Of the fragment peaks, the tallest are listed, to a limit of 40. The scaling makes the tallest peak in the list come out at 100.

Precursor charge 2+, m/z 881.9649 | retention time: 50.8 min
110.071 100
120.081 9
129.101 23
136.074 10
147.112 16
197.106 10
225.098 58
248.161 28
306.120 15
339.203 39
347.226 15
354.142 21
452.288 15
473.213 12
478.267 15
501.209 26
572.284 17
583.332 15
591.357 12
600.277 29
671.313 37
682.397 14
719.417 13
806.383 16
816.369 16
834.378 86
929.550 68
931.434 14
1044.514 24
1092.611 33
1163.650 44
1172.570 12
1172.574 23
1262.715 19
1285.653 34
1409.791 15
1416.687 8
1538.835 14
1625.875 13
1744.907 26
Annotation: y1 +K = 147.112, y2 +T = 248.161, y3 +V = 347.226, y4 +M = 478.267, y5 +L = 591.357, y6 +Q = 719.417, y8 +PI = 929.550, y9 +Y = 1092.611, y10 +A = 1163.650, y11 +V = 1262.715, y12 +F = 1409.791, y13 +E = 1538.835, y14 +S = 1625.875, b2 +HS = 225.098, b3 +E = 354.142, b4 +F = 501.209, b5 +V = 600.277, b6 +A = 671.313, b7 +Y = 834.378, b8 +P = 931.434, b9 +I = 1044.514, b10 +Q = 1172.574, b11 +L = 1285.653, b12 +M = 1416.687, y1-H2O = 129.101, b7-H2O = 816.369, a2 = 197.106, a4 = 473.213, a5 = 572.284, a7 = 806.383, internal PIQ = 339.203, internal PIQL = 452.288, internal PIQLMV = 682.397, immonium H = 110.071, immonium F = 120.081, immonium Y = 136.074
Top candidate: HSEFVAYPIQLMVTK
Confidence in the match: 99%
Molecular formula: C82H127N19O22S
Explained intensity: 93%
Backbone bonds with an ion: 14 of 14
Measured neutral mass: 1761.915 Da

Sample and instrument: Digestion was done with trypsin.